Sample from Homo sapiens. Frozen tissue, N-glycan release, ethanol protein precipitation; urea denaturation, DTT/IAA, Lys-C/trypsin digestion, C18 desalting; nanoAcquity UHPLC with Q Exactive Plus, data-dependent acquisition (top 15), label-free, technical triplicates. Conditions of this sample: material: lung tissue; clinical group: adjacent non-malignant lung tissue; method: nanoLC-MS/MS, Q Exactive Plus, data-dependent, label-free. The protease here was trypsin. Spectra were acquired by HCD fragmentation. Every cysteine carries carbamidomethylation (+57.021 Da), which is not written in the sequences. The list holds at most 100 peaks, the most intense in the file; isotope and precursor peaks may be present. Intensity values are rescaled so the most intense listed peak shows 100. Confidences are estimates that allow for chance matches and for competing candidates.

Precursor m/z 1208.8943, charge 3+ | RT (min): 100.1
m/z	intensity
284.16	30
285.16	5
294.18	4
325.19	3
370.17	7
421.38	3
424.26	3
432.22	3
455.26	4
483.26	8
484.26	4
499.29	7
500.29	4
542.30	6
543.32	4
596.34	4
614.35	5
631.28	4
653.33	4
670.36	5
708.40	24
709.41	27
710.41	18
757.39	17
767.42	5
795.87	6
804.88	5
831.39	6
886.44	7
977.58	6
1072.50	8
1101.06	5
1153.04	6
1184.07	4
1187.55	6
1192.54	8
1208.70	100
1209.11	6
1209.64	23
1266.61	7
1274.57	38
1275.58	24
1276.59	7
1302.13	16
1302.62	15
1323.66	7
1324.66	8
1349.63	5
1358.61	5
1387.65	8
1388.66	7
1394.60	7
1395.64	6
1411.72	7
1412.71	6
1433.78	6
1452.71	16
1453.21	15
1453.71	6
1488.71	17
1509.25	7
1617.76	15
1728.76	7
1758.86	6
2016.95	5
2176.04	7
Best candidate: EALKDEYDDLSDLTAAQQETLSDWESQFTFK via the M+1 peak, fairly confident
Modifications: none | Formula: C159H235N37O60 | Calculated mass: 3622.6475 Da | Explained intensity: 32% | From protein: Membrane-associated progesterone receptor component 1 (PGRMC1, O00264) | Organism: Homo sapiens | Observed mass: 3623.661 Da (M+1 peak)
Fragment ions: y2 (294.18); b4-H2O (424.26); y4 (542.30); b11-H2O^2 (631.28); y5-NH3 (653.33); y5 (670.36); y6 (757.39); b14-H2O^2 (795.87); b14^2 (804.88); b7-H2O (831.39); y7 (886.44); y8 (1072.50); y9 (1187.55); b10 (1192.54); y10 (1274.57); y10+i (1275.58); y10+2i (1276.59); y11 (1387.65); y11+i (1388.66); b12 (1394.60); y12 (1488.71); y13 (1617.76); y14-NH3 (1728.76)